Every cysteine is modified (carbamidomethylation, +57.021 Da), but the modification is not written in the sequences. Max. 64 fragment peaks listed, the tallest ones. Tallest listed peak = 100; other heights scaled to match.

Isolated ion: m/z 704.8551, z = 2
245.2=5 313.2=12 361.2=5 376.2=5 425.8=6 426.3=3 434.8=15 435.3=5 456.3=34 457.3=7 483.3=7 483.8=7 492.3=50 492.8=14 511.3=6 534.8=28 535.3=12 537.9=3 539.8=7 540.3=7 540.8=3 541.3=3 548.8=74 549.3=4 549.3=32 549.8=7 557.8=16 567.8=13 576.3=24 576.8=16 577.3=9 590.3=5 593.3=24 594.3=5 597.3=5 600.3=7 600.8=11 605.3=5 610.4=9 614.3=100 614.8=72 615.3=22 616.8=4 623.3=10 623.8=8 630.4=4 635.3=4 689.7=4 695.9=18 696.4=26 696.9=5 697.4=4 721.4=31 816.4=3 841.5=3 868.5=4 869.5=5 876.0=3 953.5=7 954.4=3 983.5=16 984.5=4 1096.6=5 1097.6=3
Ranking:
1. ARLDHKFDLMY, probability 0.99
Modifications: none | Chemical formula: C64H97N17O17S | Monoisotopic mass: 1407.6969 Da | Explained intensity: 54% | Bonds covered: 8 of 10 | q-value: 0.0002 | Residues the ladder does not order: A1-L3
Assignments: y2 at 313.2 | y3 at 426.3 | b7(2+) at 434.8 | b4 at 456.3 | b4 iso1 at 457.3 | b8(2+) at 492.3 | y8(2+) at 534.8 | y4 at 541.3 | b9(2+) at 548.8 | b5-17 at 576.3 | b5 at 593.3 | b5 iso1 at 594.3 | b10(2+) at 614.3 | parent-18(2+) at 695.9 | b6 at 721.4 | y6 at 816.4 | b7 at 868.5 | y7 at 953.5 | y7 iso1 at 954.4 | b8 at 983.5 | b8 iso1 at 984.5 | b9 at 1096.6 | b9 iso1 at 1097.6

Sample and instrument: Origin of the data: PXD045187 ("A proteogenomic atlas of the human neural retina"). Source species: Homo sapiens. Recorded for this sample: material: neural retina; clinical group: healthy (no visual impairment). The protein sample was treated with chymotrypsin for digestion. Recorded on timsTOF Pro 2. Expect fragment mass errors of up to 0.5 m/z.